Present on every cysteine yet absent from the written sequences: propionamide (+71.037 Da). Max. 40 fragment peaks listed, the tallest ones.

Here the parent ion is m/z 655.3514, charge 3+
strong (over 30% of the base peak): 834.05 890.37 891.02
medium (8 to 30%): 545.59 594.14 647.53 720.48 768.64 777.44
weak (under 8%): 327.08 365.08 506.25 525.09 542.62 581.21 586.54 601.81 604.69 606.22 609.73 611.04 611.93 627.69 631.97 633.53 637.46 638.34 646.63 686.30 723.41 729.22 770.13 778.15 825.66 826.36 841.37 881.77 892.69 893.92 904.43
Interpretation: AIIINPEGGKNQPLQDEK [90%]
PTMs: none
Formula: C85H142N24O29
Theoretical neutral mass: 1963.0375 Da
Bonds covered: 5 of 17
Protein: Aldehyde ferredoxin oxidoreductase C-terminal domain-containing protein (Defa_04250, A0ABQ0E5E6)
Location: 199-216
Residues whose order the peaks leave open: A1-I2, P6-Q12, P13-K18
Fragment annotation: 525.09 (b5) | 545.59 (b11-NH3++ or b11-H2O++) | 594.14 (y16+++ or a6) | 720.48 (y13++) | 729.22 (y6) | 768.64 (y14-NH3++ or y14-H2O++) | 777.44 (y14++) | 834.05 (y15++) | 890.37 (y16++)

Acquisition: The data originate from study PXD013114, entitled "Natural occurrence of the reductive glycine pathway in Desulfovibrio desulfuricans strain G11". Organism of origin: Desulfovibrio falkowii. Sample conditions: strain: G11 (DSM 7057); material: cells; medium: heterotrophic (acetate/H2/CO2/sulphate); time: late exponential phase. Enzyme used for proteolysis: trypsin. Note that the data were acquired on LTQ Orbitrap with CID fragmentation. Fragment masses are of low resolution, good to about 0.5 m/z.